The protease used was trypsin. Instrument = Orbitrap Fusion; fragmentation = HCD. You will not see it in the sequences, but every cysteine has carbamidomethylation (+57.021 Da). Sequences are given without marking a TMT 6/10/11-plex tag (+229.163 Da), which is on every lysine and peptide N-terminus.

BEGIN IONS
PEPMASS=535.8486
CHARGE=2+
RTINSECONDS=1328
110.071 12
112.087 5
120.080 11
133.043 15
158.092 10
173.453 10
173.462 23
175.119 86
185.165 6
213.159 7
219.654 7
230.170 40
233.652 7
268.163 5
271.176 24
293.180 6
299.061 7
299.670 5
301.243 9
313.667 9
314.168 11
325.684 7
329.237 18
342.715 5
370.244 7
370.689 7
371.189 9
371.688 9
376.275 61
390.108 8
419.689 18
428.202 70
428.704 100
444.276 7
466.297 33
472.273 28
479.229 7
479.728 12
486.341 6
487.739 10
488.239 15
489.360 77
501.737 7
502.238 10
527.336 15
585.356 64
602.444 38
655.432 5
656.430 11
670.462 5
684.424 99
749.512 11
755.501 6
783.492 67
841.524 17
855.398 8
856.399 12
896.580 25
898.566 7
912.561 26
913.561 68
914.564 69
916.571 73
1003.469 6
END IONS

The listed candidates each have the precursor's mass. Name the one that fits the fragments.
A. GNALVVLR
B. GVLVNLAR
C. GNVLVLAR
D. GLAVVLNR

GNALVVLR, listed as A.

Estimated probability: 0.99
Labelled peaks: y1 +R (175.12), y4 +VVL (486.34), y6 +AL (670.46), b3 +GNA (472.27), b4 +L (585.36), b5 +V (684.42), b6 +V (783.49), b7 +L (896.58), y1-NH3 (158.09), y2-NH3 (271.18), y3-NH3 (370.24), a3 (444.28), a5 (656.43), a6 (755.50), p-NH3^2+ (527.34), imm(R-NH3) (112.09), cleaved tag (230.17)